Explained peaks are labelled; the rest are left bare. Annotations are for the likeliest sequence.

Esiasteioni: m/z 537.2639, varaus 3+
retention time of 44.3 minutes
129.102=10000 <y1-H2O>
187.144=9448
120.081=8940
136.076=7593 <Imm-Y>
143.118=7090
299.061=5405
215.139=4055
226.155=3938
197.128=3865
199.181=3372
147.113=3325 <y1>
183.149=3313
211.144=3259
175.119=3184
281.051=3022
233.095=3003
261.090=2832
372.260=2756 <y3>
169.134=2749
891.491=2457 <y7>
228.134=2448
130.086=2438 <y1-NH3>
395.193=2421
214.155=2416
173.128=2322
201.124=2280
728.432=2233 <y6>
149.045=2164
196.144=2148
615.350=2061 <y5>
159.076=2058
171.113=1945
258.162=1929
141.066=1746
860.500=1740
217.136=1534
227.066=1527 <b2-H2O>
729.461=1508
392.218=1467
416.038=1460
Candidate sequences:
* EDTLMEYLENPKK (confidence 0.90)
Modified residues: none
Chemical formula: C70H112N16O25S
Calculated mass: 1608.7705 Da
Error: -0.4 ppm
Explained intensity: 26%
Cleavages seen: 5 of 12
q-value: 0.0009
From protein: Cytochrome c, somatic (Cycs, P62897)
Neutral mass: 1608.770 Da
Specificity: one end was not made by the enzyme
Order not shown by the fragments: E1-E6, E9-N10, P11-K12

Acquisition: Sample origin: Mus musculus. The study examines how loss of complex I subunit NDUFS4, in a mouse model of Leigh syndrome, affects complex I structure, assembly and function. This dataset gives label-free relative quantification of proteins in kidney mitochondrial membranes from wild-type and ndufs4 knockout littermates, with repeated injections of one sample per genotype. The sample: material: kidney mitochondrial membranes; genotype: wild type; health: healthy; time: age 4-5 weeks. Enzyme: trypsin. The measurements used Q Exactive HF as the mass spectrometer and HCD for fragmentation.